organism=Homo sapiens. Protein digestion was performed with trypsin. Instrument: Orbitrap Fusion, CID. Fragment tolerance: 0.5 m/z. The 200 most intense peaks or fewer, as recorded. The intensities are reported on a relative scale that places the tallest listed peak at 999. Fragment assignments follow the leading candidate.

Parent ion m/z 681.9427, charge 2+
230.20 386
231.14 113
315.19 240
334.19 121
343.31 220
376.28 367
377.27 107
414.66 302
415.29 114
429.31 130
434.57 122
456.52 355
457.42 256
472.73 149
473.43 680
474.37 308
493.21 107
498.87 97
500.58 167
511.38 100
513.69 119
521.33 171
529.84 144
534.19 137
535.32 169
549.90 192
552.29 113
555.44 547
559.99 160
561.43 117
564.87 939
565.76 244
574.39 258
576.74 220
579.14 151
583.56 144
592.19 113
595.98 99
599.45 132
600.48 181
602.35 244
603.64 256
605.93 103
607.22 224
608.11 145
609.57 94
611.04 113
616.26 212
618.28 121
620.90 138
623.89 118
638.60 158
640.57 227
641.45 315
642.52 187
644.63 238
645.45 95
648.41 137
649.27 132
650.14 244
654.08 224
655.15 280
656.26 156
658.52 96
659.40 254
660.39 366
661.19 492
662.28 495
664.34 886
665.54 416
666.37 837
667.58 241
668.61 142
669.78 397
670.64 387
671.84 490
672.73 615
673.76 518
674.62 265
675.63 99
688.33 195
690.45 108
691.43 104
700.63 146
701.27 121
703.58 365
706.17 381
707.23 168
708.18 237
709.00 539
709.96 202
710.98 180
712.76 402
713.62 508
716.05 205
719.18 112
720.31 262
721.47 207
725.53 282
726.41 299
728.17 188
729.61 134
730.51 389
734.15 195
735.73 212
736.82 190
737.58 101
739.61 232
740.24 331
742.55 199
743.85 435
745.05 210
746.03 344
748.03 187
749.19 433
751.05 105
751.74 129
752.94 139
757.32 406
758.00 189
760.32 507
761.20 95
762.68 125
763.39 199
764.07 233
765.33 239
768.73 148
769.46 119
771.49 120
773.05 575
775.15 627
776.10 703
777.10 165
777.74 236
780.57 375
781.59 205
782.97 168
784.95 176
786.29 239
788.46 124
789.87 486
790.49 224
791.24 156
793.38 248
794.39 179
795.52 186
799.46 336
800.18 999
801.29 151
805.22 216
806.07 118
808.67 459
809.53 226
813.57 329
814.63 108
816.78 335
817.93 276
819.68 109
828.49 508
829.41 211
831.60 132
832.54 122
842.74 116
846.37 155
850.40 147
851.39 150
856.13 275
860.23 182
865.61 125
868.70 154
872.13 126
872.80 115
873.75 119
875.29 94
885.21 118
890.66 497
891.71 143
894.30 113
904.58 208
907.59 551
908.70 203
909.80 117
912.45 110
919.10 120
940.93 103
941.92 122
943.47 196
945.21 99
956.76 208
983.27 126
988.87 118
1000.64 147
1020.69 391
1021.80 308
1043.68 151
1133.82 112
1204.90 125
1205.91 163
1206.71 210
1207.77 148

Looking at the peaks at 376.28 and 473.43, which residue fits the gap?
Gap of 97.15 observed, consistent with residue mass 97.05 for proline (P).

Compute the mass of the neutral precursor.
From (m/z − 1.00728) × 2 we get 1361.871 Da.

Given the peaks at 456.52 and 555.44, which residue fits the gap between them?
Taking the difference yields 98.92, in agreement with valine (V), residue mass 99.07.

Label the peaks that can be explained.
y1 +K[TMT6plex]: 376.28
y2 +P: 473.43
y3 +T: 574.39
y5 +SF: 808.67
y6 +V: 907.59
y7 +I: 1020.69
b1 +[TMT6plex]-I: 343.31
b2 +I: 456.52
b3 +V: 555.44
b6 +SFT: 890.66
prec-H2O^2: 672.73
y1 iso1: 377.27
y5 iso1: 809.53
b6 iso1: 891.71
y6 iso1: 908.70
y7 iso1: 1021.80

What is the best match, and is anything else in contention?
1. [TMT6plex]-IIVSFTPK[TMT6plex]	secure

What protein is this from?
Meiosis regulator and mRNA stability factor 1 (MARF1, Q9Y4F3), residues 578 to 585.